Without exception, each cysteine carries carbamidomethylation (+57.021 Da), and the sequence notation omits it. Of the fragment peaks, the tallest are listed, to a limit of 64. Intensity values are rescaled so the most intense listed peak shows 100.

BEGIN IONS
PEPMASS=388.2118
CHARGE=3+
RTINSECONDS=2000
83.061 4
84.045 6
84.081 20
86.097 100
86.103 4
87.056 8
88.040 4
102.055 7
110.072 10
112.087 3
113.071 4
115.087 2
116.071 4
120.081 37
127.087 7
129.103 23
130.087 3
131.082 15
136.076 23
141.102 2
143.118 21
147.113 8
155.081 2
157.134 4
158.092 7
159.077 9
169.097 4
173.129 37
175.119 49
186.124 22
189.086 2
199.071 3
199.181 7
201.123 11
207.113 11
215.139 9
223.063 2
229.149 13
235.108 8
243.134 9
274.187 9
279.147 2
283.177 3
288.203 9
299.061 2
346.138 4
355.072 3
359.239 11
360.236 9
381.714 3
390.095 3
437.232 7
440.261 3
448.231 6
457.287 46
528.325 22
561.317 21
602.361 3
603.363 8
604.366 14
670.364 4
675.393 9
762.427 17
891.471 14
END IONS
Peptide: ASIESFAPGKR
ID confidence: confident
PTMs: none | Calculated monoisotopic mass: 1161.6142 Da | Precursor mass error: -0.6 ppm | Bonds covered: 8 of 10 | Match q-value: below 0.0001 | Measured neutral mass: 1161.614 Da | Residues the ladder does not order: A1-S2, G9-K10
Interpreted peaks: 84.045 E-H2O immonium, 84.081 K-NH3 immonium, 86.097 L/I immonium, 102.055 E immonium, 112.087 R-NH3 immonium, 120.081 F immonium, 127.087 int(PG-CO), 131.082 a2, 141.102 int(AP-CO), 155.081 int(PG), 158.092 y1-NH3, 159.077 b2, 169.097 int(AP), 173.129 int(SI-CO), 175.119 y1, 186.124 int(GK), 201.123 int(SI), 207.113 int(SF-CO), 215.139 int(IE-CO), 229.149 y4(2+), 235.108 int(SF), 243.134 int(IE), 283.177 int(PGK), 360.236 y3, 381.714 y7(2+), 437.232 y8-H2O(2+), 440.261 y4-NH3, 457.287 y4, 528.325 y5, 675.393 y6, 762.427 y7, 891.471 y8

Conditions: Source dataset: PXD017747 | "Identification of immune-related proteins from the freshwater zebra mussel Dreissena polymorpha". This one is from Dreissena polymorpha. The proteins underwent trypsin digestion. Instrument = Q Exactive HF.